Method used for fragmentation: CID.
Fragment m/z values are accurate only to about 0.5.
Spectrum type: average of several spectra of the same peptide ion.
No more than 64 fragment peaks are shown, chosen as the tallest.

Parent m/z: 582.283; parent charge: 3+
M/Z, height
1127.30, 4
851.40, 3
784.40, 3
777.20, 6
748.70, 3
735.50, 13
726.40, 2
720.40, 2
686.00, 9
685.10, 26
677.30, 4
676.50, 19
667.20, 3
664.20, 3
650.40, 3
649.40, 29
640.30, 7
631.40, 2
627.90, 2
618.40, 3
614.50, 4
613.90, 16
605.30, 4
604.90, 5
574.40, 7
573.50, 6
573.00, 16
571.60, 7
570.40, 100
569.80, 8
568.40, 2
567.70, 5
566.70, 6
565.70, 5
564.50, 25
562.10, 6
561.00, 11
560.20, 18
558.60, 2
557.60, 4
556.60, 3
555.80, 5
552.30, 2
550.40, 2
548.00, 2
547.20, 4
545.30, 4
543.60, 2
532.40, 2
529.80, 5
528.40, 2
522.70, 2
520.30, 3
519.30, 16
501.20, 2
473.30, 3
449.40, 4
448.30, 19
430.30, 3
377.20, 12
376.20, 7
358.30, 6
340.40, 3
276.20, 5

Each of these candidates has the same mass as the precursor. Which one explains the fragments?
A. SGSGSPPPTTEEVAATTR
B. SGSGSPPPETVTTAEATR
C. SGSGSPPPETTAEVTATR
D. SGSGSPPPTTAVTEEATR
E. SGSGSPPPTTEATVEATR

SGSGSPPPTTEEVAATTR, choice A. b and y ions matched: 11 for A, 7 for B, 9 for C, 7 for D and 7 for E.

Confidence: 99%
Ion assignments:
y2: 276.20
y3: 377.20
y4: 448.30
y5: 519.30
y6: 618.40
b5: 376.20
b6: 473.30
b7: 570.40
b12^2: 564.50
b13^2: 613.90
b15^2: 685.10
b16^2: 735.50
y4-H2O: 430.30
b7-H2O: 552.30
b10-H2O: 851.40
b14^2 or b8-H2O: 649.40
y13-H2O^2 or b15-NH3^2: 676.50
y4 iso1: 449.40
y5 iso1: 520.30
b7 iso1: 571.60